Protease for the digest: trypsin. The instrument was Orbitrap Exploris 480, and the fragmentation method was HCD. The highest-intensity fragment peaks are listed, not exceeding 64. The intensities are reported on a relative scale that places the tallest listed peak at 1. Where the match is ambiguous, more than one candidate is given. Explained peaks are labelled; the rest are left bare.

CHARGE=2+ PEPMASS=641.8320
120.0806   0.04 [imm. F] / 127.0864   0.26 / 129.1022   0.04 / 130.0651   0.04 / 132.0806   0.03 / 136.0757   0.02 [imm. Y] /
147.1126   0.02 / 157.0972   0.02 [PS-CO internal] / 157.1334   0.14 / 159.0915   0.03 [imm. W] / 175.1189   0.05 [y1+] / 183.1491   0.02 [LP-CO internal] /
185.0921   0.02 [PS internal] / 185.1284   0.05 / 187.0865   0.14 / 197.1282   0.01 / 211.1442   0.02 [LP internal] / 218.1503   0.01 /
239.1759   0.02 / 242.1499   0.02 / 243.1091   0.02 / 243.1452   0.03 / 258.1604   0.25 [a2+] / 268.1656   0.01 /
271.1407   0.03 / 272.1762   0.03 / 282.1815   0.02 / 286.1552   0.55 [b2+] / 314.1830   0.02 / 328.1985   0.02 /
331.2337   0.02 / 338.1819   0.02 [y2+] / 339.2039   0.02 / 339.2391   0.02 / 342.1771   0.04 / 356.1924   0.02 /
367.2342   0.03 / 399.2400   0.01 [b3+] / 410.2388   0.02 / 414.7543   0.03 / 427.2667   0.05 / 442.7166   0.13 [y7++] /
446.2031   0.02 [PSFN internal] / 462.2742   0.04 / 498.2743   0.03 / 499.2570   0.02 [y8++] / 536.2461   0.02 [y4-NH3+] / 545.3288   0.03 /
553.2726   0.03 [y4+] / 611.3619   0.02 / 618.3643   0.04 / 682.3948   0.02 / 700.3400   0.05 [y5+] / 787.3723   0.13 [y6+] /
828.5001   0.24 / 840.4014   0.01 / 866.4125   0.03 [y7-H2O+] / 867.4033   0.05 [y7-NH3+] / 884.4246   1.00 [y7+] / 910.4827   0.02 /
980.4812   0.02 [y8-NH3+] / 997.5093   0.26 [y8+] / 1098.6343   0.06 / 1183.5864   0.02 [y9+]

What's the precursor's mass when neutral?
It is 1281.649 Da, since (m/z − 1.00728) × 2 gives that value.

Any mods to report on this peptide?
No, none to report.

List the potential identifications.
VWLPSFNTYR
Certainty: 0.99

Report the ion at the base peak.
The peak at m/z 884.4246 belongs to y7+, i.e. the last 7 residues (PSFNTYR), charge 1+.

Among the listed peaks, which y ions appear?
y1, y2, y4, y5, y6, y7, y8 and y9.